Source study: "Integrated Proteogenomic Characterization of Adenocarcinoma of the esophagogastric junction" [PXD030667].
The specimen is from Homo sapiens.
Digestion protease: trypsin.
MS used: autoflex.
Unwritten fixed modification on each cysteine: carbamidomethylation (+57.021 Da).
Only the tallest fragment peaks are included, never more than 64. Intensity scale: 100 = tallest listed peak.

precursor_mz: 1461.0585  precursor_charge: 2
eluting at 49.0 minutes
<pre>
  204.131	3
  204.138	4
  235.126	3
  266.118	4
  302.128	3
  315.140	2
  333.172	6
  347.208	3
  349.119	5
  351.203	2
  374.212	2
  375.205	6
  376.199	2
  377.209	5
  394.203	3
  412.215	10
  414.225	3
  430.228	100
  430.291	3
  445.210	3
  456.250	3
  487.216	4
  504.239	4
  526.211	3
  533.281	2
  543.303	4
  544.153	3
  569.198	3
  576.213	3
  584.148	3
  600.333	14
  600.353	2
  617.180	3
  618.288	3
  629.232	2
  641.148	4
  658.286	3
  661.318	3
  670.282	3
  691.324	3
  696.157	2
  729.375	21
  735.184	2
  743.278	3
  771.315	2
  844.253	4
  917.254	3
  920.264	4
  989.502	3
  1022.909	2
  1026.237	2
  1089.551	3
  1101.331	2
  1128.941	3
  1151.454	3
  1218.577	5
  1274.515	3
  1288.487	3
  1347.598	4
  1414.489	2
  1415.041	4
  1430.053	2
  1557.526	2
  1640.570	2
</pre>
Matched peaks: y2 +GK at 204.131 | y3 +E at 333.172 | y4 +P at 430.228 | y6 +GI at 600.333 | y7 +E at 729.375 | y9 +M(ox)I at 989.502 | y11 +ND at 1218.577 | y12 +E at 1347.598 | b3 +NFL at 375.205 | b4 +E at 504.239 | b5 +N at 618.288 | y4-H2O at 412.215 | b4-NH3 at 487.216 | a3 at 347.208
Call: NFLENADDS(ph)DEDEENDM(ox)IEGIPEGK (very likely, 90%)
Theoretical neutral mass: 2920.1118 Da
Precursor error: -3.2 ppm
Intensity explained: 56%
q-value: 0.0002
Taxon: Homo sapiens
Peptide ends: one end was not made by the enzyme